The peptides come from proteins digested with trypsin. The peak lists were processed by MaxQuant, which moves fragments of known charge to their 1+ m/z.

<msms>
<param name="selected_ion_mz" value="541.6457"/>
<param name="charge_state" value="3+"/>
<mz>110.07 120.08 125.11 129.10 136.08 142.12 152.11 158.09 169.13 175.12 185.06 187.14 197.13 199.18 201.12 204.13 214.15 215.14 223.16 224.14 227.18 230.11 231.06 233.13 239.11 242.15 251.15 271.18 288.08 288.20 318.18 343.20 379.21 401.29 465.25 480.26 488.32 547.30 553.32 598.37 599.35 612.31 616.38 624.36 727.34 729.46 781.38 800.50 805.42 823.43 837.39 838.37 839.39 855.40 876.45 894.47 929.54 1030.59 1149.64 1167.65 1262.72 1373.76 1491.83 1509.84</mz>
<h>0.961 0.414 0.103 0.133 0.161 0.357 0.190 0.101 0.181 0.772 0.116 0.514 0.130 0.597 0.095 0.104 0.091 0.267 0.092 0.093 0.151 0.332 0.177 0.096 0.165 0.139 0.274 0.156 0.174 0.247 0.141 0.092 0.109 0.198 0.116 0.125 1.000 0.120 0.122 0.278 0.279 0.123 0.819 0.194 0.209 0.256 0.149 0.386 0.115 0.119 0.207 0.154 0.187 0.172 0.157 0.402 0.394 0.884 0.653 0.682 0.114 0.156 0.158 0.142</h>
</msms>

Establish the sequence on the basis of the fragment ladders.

With a charge of 3+, the precursor at m/z 541.6457 amounts to 1621.915 Da as a neutral molecule.

Start at 19.018 (water plus a proton) and follow the y series from the C-terminus:
y1 175.12: +156.10 = R
y2 288.20: +113.08 = L/I
y3 401.29: +113.09 = L/I
y4 488.32: +87.03 = S
y5 616.38: +128.06 = Q
y6 729.46: +113.08 = L/I
y7 800.50: +71.04 = A
y8 929.54: +129.04 = E
y9 1030.59: +101.05 = T
y10 1167.65: +137.06 = H
y(n) 1509.84: +342.19 = a gap that may be R + W (this step gives no order)
End of the y ladder to MH+: 113.08 = L/I

b series, read from the N-terminus, beginning at a proton (1.007):
b2 215.14: +214.13 = a gap that may be L/I + T (this step gives no order)
b3 343.20: +128.06 = Q
b(n) 823.43: +480.23 = a gap of unknown composition
b(n) 894.47: +71.04 = A

b 215.14 plus y 1509.84 differs from the neutral mass plus two protons by 101.05 = T
b 343.20 plus y 1167.65 differs from the neutral mass plus two protons by 113.08 = L/I

The peptide comes out as LTQLHTEALQSLLR, calculated mass 1621.915 Da. The steps do not tell L from I, so the letters chosen there are not shown by the ladders.

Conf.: 0.99
Peaks accounted for: 488.32 is y4, 110.07 is imm(H), 1030.59 is y9, 616.38 is y5, 175.12 is y1, 1167.65 is y10, 1149.64 is y10-H2O, 199.18 is int LL-CO, 187.14 is a2, 894.47 is b8, 929.54 is y8, 800.50 is y7, 230.11 is int TQ, 599.35 is y5-NH3, 598.37 is y5-H2O, 251.15 is int LH, 215.14 is b2, 729.46 is y6, 288.20 is y2, 401.29 is y3, 239.11 is int HT, 1491.83 is y13-H2O, 876.45 is b8-H2O, 271.18 is y2-NH3, 227.18 is int LL, 1509.84 is y13, 242.15 is int QL, 197.13 is b2-H2O, 480.26 is int TQLH, 823.43 is b7, 805.42 is b7-H2O, 1262.72 is y11-H2O, 379.21 is int QLH, 158.09 is y1-NH3, 201.12 is int SL, 343.20 is b3, 223.16 is int LH-CO, 214.15 is int QL-CO